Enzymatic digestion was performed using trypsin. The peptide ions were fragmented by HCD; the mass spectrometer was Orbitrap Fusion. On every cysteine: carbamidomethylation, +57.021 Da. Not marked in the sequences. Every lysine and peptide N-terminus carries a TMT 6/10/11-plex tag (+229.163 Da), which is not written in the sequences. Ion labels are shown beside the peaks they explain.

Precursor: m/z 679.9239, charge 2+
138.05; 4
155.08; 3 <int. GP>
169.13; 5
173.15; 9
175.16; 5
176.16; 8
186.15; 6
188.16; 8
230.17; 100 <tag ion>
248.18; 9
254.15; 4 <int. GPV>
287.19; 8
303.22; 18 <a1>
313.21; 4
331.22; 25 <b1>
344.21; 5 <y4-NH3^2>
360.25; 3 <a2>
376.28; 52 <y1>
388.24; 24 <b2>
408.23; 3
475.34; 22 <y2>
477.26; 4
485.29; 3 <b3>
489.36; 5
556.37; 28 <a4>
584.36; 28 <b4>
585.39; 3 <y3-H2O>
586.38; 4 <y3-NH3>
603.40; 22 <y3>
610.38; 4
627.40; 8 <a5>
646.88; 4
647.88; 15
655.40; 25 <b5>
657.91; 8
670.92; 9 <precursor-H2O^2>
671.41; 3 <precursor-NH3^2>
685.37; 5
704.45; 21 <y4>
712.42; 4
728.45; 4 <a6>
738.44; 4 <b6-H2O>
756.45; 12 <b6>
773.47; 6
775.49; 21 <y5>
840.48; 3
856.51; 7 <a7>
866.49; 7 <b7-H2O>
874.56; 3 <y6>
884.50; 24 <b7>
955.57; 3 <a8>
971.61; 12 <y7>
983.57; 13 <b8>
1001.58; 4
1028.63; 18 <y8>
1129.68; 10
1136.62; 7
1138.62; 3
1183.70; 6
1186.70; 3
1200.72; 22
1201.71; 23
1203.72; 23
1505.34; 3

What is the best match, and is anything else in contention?
TGPVATQVK (0.99)